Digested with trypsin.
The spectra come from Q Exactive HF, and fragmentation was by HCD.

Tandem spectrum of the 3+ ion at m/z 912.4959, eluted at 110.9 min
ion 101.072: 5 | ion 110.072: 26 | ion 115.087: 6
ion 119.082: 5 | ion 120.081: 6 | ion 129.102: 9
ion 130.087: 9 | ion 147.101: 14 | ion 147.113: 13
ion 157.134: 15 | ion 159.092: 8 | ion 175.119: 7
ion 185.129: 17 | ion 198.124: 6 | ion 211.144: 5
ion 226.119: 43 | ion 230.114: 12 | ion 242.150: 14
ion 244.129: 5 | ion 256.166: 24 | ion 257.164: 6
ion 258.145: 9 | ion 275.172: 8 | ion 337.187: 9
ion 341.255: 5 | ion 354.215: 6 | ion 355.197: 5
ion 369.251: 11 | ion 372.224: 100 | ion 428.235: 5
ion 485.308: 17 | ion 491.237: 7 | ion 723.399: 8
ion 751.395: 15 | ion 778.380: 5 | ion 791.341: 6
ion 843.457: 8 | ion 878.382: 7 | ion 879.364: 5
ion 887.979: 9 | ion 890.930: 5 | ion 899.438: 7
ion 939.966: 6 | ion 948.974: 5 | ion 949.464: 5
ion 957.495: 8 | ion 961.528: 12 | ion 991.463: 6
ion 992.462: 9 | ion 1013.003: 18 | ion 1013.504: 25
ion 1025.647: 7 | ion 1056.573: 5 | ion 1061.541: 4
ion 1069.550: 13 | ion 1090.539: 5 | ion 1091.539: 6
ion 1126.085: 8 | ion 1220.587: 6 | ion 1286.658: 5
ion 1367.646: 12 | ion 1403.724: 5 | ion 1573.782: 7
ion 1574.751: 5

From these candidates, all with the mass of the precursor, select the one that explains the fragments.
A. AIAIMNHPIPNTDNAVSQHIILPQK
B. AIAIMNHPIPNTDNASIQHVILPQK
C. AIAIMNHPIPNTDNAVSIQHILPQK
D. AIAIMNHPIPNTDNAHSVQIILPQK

D, AIAIMNHPIPNTDNAHSVQIILPQK. Count the b and y ions that match: 14 for A, 13 for B, 13 for C and 17 for D.

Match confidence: very strong
Fragment ions: 101.072 -> immonium Q, 110.072 -> immonium H, 129.102 -> y1-H2O, 130.087 -> y1-NH3, 147.113 -> y1, 157.134 -> a2, 185.129 -> b2, 198.124 -> int PQ-CO, 211.144 -> int PI, 226.119 -> int PQ, 242.150 -> int QI, 256.166 -> b3, 257.164 -> y2-H2O, 258.145 -> y2-NH3, 275.172 -> y2, 341.255 -> a4, 354.215 -> y3-H2O, 355.197 -> y3-NH3, 369.251 -> b4, 372.224 -> y3, 485.308 -> y4, 723.399 -> y13-NH3 2+, 751.395 -> b7, 778.380 -> b15-H2O 2+, 887.979 -> y16 2+, 890.930 -> b17-NH3 2+, 899.438 -> b17 2+, 939.966 -> b18-H2O 2+, 948.974 -> b18 2+, 961.528 -> b9, 1013.003 -> b19 2+, 1013.504 -> b19 2+ 13C, 1025.647 -> y9, 1069.550 -> b20 2+, 1126.085 -> b21 2+, 1286.658 -> b24-NH3 2+, 1573.782 -> b15
Probable co-eluting peptide: TQAGVFEVLSGGADGC(+57.02)VR, charge 2, m/z 911.94; its peaks: 175.119 -> y1, 230.114 -> b2, 491.237 -> y4, 878.382 -> y9, 991.463 -> y10, 1090.539 -> y11